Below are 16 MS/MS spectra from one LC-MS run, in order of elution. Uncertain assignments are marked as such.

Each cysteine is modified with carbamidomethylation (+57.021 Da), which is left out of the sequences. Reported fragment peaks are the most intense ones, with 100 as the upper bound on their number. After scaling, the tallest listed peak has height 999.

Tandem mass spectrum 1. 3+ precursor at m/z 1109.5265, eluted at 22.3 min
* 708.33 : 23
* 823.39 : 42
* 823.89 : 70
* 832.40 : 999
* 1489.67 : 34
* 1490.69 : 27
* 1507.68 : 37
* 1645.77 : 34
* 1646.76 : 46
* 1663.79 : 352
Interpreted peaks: {"823.39": "b13-18^2", "823.89": "b13-17^2", "832.40": "b13^2", "1490.69": "b23^2", "1645.77": "b13-18", "1646.76": "b13-17", "1663.79": "b13"}
ID: HNYECLVYVQLPFMEDLRQYM(+15.99)FSSLK
Confidence: 0.35
Lower-ranked matches: HNYECLVYVQLPFM(+15.99)EDLRQYMFSSLK 0.25

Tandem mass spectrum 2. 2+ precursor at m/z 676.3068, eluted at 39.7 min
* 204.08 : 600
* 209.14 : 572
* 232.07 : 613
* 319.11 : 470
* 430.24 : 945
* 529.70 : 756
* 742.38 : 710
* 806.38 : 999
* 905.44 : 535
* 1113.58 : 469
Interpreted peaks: {"204.08": "a2", "232.07": "b2", "319.11": "b3", "430.24": "y4", "742.38": "y8-64", "806.38": "y8", "905.44": "y9"}
ID: CASQVGM(+15.99)TAPGTR
Confidence: 0.90

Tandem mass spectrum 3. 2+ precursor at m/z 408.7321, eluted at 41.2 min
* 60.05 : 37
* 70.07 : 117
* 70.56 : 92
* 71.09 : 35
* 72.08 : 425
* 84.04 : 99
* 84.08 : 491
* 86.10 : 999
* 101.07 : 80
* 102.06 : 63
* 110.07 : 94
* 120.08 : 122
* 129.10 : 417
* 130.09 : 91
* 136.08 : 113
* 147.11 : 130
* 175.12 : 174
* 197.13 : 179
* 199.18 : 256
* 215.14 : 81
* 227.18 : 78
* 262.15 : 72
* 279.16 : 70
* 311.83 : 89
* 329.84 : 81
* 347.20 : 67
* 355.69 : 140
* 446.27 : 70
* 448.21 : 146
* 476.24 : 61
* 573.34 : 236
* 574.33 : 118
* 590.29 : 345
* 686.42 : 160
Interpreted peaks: {"84.04": "immonium E-18", "86.10": "immonium L/I", "102.06": "immonium E", "175.12": "y1", "199.18": "a2", "227.18": "b2", "347.20": "y3", "476.24": "y4", "590.29": "y5"}
ID: LLNEATR
Confidence: 0.60

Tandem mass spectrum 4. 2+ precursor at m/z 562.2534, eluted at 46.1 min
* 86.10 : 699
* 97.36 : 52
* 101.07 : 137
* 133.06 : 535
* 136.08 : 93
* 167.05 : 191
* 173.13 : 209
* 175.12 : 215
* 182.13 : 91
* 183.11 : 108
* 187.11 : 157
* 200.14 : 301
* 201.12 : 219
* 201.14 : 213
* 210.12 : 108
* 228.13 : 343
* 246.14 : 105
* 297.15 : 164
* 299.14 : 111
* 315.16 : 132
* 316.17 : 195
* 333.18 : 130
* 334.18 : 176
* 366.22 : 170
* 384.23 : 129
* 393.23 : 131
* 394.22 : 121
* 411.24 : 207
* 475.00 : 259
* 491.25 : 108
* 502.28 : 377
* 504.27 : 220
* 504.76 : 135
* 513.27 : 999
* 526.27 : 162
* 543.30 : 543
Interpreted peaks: none
ID: no peptide assigned

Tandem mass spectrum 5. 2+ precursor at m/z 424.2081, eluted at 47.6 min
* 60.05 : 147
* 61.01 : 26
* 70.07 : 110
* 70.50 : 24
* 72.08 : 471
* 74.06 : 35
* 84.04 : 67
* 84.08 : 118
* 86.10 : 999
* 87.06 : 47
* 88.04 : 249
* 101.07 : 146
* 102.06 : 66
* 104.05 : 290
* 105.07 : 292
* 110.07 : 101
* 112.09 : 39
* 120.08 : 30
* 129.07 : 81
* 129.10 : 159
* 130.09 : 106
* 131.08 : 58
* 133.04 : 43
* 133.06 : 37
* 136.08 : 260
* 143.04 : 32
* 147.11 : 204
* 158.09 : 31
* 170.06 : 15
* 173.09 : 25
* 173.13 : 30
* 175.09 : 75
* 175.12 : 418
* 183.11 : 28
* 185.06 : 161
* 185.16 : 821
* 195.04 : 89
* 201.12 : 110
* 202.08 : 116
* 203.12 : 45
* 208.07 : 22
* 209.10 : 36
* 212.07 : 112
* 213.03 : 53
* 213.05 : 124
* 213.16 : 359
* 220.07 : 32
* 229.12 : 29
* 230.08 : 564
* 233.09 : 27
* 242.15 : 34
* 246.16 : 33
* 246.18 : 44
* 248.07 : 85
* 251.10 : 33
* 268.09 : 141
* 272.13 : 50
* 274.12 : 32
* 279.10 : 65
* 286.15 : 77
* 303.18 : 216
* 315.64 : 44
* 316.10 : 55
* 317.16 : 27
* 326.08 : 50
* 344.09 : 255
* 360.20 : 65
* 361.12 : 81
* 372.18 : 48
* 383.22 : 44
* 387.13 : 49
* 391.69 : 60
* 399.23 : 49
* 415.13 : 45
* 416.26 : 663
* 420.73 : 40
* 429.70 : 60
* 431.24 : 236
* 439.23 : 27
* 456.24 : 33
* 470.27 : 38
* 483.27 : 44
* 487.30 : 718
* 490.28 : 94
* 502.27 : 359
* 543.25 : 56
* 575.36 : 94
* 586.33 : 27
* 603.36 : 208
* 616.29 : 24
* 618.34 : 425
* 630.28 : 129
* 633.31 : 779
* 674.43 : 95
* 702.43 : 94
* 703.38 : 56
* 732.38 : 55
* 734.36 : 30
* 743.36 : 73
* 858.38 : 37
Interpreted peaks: {"84.04": "immonium Q-17", "86.10": "immonium L/I", "87.06": "immonium N", "88.04": "a1", "101.07": "immonium Q", "104.05": "immonium M", "112.09": "immonium R-17", "158.09": "y1-17", "175.12": "y1", "202.08": "a2", "212.07": "b2-18", "213.05": "b2-17", "230.08": "b2", "242.15": "int(LQ)", "286.15": "y2-17", "303.18": "y2", "344.09": "b3-17", "361.12": "b3", "399.23": "y3-17", "415.13": "b4-17", "416.26": "y3", "470.27": "y4-17", "487.30": "y4", "618.34": "y5", "732.38": "y6"}
ID: DNMALQR
Confidence: 0.99
Probably co-isolated: LVMAAANR, charge 2, m/z 423.24; its peaks: b2 213.16, y3 360.20, y4 431.24, y5 502.27, y6 633.31

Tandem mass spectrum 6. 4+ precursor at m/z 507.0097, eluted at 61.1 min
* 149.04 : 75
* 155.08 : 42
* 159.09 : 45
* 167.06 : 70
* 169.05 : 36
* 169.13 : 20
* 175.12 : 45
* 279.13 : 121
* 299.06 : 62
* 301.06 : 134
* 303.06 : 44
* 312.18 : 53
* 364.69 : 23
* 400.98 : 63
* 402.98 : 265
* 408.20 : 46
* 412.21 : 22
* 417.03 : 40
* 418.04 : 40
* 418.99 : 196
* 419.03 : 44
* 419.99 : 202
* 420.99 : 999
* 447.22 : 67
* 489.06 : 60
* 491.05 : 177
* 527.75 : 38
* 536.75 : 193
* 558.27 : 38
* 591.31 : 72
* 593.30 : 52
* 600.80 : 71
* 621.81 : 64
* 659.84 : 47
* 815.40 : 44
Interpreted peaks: {"159.09": "immonium W", "175.12": "y1", "364.69": "y6^2", "408.20": "y7^2", "412.21": "b7-17^2", "447.22": "y13^3", "527.75": "y10-18^2", "536.75": "y10^2", "591.31": "y5", "593.30": "y11^2", "621.81": "y12^2", "815.40": "y7"}
ID: KKWENPGLGAESHTDSLR
Confidence: 0.90

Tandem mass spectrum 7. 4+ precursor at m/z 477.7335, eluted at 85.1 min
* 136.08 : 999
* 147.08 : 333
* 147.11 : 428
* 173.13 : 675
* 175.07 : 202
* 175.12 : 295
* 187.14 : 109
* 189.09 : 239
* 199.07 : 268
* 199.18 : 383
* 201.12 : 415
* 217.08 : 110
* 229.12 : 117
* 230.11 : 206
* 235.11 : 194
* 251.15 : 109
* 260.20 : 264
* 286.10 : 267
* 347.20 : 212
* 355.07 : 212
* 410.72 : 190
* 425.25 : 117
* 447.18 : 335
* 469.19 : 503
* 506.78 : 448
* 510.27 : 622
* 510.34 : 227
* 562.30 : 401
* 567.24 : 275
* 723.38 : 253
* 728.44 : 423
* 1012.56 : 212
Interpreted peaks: {"136.08": "immonium Y", "147.08": "a2", "147.11": "y1", "175.07": "b2", "187.14": "y3^2", "260.20": "y2", "286.10": "b3-18", "425.25": "y7^2", "506.78": "y8^2", "510.34": "y4", "562.30": "y9-17^2", "1012.56": "y8"}
ID: SSESEFTQYTTHHILK
Confidence: 0.90

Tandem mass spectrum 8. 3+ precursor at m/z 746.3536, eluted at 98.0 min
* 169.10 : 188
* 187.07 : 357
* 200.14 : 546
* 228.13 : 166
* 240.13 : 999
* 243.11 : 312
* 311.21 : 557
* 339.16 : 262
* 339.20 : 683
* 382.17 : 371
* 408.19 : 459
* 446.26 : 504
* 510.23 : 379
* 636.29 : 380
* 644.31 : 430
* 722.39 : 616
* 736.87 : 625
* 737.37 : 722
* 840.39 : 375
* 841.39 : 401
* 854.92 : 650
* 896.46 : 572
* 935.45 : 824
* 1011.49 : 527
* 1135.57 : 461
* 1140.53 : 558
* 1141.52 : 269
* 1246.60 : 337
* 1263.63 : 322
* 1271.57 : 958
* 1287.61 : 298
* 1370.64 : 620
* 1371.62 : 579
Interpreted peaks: none
ID: no confident match

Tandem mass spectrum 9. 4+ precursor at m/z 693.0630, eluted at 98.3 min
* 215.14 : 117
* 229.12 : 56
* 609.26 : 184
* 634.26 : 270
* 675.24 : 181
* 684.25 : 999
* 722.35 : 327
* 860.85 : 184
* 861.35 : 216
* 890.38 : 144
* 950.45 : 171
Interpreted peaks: {"229.12": "b2", "609.26": "b6", "634.26": "y5", "722.35": "b7", "860.85": "y15^2", "861.35": "y15^2+i", "890.38": "y8", "950.45": "b9"}
ID: LDHDGAILDVDEDDVEKANAPSCDR
Confidence: 0.90

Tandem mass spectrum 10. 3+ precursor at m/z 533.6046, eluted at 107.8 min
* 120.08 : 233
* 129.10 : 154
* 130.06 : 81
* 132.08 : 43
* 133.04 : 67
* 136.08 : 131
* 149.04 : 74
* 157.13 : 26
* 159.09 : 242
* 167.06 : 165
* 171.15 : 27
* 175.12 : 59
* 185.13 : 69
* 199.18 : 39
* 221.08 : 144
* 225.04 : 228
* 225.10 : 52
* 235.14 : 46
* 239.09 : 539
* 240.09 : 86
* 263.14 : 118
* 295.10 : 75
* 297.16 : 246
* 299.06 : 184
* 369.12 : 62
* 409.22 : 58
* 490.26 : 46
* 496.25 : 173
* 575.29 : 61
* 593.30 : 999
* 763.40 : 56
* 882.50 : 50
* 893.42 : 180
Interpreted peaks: {"120.08": "immonium F", "133.04": "immonium C(cam)", "175.12": "y1", "297.16": "y5^2", "409.22": "y3", "496.25": "y4", "575.29": "y5-18", "593.30": "y5", "763.40": "y7", "893.42": "b8"}
ID: LKTEGFCGLPSFSR
Confidence: 0.90

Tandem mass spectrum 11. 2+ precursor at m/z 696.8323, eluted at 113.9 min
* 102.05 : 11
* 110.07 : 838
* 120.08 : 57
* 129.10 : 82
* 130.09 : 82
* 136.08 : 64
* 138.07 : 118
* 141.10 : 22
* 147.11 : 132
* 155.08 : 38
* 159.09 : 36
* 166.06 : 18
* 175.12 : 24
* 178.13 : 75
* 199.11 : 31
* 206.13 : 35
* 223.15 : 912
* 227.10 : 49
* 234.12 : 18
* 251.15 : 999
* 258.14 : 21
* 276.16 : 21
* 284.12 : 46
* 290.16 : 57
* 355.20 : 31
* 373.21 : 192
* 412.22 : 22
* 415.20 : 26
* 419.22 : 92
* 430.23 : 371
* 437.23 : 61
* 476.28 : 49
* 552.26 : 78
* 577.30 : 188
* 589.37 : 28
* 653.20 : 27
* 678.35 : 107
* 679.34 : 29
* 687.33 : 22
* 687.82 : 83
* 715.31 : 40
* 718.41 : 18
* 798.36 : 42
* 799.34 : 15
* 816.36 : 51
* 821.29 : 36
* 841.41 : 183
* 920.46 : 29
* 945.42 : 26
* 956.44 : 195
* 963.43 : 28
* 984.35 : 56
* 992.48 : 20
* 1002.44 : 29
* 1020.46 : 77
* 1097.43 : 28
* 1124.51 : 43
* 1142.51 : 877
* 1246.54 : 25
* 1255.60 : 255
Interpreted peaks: {"102.05": "immonium E", "110.07": "immonium H", "120.08": "immonium F", "129.10": "y1-18", "130.09": "y1-17", "136.08": "immonium Y", "147.11": "y1", "155.08": "int(GP)", "159.09": "immonium W", "199.11": "int(PE-28)", "223.15": "a2", "227.10": "int(PE)", "251.15": "b2", "258.14": "y2-18", "276.16": "y2", "284.12": "int(GPE)", "355.20": "y3-18", "373.21": "y3", "412.22": "y4-18", "415.20": "int(LWD)", "419.22": "b3-18", "430.23": "y4", "437.23": "b3", "552.26": "b4", "577.30": "y5", "678.35": "y6", "687.82": "precursor-18^2", "715.31": "b5", "798.36": "b6-18", "816.36": "b6", "841.41": "y7", "945.42": "b7-18", "956.44": "y8", "963.43": "b7", "1002.44": "b8-18", "1020.46": "b8", "1124.51": "y9-18", "1142.51": "y9", "1246.54": "b10", "1255.60": "y10"}
ID: HLWDYTFGPEK
Confidence: 0.99

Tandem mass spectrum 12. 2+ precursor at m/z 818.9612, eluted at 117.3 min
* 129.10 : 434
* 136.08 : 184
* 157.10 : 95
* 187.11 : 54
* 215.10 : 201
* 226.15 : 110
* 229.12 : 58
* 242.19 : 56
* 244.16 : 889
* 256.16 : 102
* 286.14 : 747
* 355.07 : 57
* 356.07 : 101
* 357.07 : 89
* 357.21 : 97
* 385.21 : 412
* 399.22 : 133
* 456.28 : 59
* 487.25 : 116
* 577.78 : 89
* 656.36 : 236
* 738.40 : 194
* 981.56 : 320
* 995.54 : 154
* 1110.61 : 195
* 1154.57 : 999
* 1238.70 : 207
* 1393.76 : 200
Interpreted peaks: {"129.10": "y1-18", "187.11": "a2", "215.10": "b2", "226.15": "y2-18", "242.19": "int(IK)", "244.16": "y2", "286.14": "b3", "399.22": "b4", "656.36": "b6", "981.56": "y9", "1110.61": "y10", "1238.70": "y11", "1393.76": "b13"}
ID: DVAIKEPLVDVVDPK
Confidence: 0.90

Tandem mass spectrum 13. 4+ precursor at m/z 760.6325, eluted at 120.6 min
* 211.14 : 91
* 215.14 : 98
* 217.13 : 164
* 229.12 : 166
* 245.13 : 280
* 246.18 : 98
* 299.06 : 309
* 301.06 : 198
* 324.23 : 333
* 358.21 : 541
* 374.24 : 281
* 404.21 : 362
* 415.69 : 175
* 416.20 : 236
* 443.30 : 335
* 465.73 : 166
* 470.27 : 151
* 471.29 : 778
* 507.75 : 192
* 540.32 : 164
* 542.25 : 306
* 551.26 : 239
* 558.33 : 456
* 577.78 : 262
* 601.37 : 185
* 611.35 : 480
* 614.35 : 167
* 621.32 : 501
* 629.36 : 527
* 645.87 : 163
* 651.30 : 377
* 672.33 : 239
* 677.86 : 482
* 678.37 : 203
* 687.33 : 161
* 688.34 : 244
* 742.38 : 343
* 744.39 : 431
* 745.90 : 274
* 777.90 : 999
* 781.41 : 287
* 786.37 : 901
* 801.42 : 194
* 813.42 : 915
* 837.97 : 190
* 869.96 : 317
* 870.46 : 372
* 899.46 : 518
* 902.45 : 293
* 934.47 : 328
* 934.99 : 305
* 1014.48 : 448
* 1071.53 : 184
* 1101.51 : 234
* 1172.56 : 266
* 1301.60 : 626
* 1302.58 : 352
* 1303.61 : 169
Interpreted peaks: {"229.12": "int(LD)", "246.18": "y2", "374.24": "y4", "470.27": "b4", "507.75": "b10^2", "542.25": "b11-18^2", "551.26": "b11^2", "577.78": "b12-18^2", "621.32": "y12^2", "651.30": "b13^2", "672.33": "b6", "677.86": "y13^2", "742.38": "y14^2", "745.90": "y15-64^2", "777.90": "y15^2", "781.41": "y16-64^2", "786.37": "b8", "813.42": "y16^2", "837.97": "y17-64^2", "869.96": "y17^2", "870.46": "y17^2+i", "899.46": "b9", "934.47": "y18^2", "1014.48": "b10", "1101.51": "b11", "1172.56": "b12", "1301.60": "b13"}
ID: RLEASDGGLDSAELAAELGM(+15.99)EHQAVVGAVK
Confidence: 0.99

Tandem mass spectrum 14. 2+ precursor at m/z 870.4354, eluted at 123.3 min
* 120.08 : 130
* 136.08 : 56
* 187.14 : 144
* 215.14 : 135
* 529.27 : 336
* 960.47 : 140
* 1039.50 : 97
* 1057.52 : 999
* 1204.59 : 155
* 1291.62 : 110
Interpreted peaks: {"120.08": "immonium F", "187.14": "a2", "215.14": "b2", "529.27": "y10^2", "960.47": "y9", "1057.52": "y10", "1204.59": "y11", "1291.62": "y12"}
ID: TLSFSFPPNTVTGSER
Confidence: 0.90

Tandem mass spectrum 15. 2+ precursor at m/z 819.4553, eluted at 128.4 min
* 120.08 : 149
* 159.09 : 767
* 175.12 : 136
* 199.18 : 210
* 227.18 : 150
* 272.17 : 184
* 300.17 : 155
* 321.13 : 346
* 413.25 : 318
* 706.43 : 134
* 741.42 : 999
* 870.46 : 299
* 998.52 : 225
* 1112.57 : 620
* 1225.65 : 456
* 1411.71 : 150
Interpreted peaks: {"159.09": "immonium W", "175.12": "y1", "199.18": "a2", "227.18": "b2", "272.17": "int(LW-28)", "300.17": "int(LW)", "413.25": "b3", "741.42": "y6", "870.46": "y7", "998.52": "y8", "1112.57": "y9", "1225.65": "y10"}
ID: ILWLNQEPEIQVR
Confidence: 0.99

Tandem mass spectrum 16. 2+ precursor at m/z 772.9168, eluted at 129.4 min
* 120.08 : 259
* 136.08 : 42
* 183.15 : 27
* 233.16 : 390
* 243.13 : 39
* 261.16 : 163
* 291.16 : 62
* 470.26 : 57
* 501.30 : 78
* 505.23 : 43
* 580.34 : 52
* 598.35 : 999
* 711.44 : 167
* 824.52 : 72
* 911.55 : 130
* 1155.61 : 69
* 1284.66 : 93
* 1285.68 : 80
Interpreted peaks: {"120.08": "immonium F", "233.16": "a2", "243.13": "int(LE)", "261.16": "b2", "291.16": "y3", "501.30": "y5", "505.23": "b4", "580.34": "y6-18", "598.35": "y6", "711.44": "y7", "824.52": "y8", "911.55": "y9", "1155.61": "y11", "1284.66": "y12"}
ID: FLEDESLLPPLGSK
Confidence: 0.99

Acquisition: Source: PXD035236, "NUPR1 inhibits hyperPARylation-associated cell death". Taxonomy: Homo sapiens. Sample details: strain: MiaPaCa-2; material: cell lysate immunoprecipitate; genotype: GFP-NUPR1 overexpression; treatment: glucose starvation; time: 24 h; extract: anti-GFP immunoprecipitation (GFP-Trap). The enzyme used for digestion was trypsin. Data were collected with HCD fragmentation on Q Exactive Plus.